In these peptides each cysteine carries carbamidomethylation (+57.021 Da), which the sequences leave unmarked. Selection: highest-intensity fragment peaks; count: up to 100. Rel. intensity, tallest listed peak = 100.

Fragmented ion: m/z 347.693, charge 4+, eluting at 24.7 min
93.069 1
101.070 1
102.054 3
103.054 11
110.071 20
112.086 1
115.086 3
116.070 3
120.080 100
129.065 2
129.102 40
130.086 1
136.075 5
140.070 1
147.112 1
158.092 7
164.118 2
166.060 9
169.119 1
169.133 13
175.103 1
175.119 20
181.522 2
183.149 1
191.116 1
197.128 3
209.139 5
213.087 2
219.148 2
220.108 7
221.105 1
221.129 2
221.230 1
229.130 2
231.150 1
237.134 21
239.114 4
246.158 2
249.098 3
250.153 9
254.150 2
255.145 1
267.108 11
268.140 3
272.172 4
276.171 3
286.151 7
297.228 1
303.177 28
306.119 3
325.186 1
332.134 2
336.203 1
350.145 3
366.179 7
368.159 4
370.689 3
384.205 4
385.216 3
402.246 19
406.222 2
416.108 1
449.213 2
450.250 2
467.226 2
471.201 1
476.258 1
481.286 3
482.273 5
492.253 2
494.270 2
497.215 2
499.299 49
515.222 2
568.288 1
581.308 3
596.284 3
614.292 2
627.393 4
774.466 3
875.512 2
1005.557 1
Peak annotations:
175.119  y1 +R
246.158  y2 +A
303.177  y3 +G
402.246  y4 +V
499.299  y5 +P
250.153  y5 2+
627.393  y6 +K
774.466  y7 +F
875.512  y8 +T
384.205  b3 +FVH
614.292  b5 +ET
158.092  y1-NH3
286.151  y3-NH3
385.216  y4-NH3
482.273  y5-NH3
494.270  y9-NH3 2+
229.130  b2-H2O
596.284  b5-H2O
219.148  a2
101.070  int(GA-CO)
129.065  int(GA)
169.133  int(PV-CO)
197.128  int(PV)
209.139  int(VH-CO)
237.134  int(VH)
239.114  int(HE-CO)
249.098  int(HE-H2O)
254.150  int(PVG)
267.108  int(HE)
276.171  int(FK)
325.186  int(PVGA)
350.145  int(HET-H2O)
366.179  int(VHE)
368.159  int(HET)
467.226  int(VHET)
515.222  int(HETF)
102.054  imm. E
110.071  imm. H
112.086  imm. R-NH3
120.080  imm. F
Candidate: FVHETFKPVGAR [99%]
Mods: none
Intensity explained: 74%
Backbone bonds with an ion: 9 of 11

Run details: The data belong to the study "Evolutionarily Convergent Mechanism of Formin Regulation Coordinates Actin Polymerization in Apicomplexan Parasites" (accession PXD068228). Sampled organism(s): Toxoplasma gondii ME49. Bead-bound proteins boiled in reducing buffer, partly separated on 12% Bis-Tris gel, Coomassie-stained, excised, reduced, alkylated, trypsin-digested in gel; 2 h C18 nanoLC on Orbitrap Eclipse, data-dependent HCD MS2. Sample details: strain: ME49; extract: in-gel tryptic digest. Digest: trypsin. Which instrument? Orbitrap Eclipse.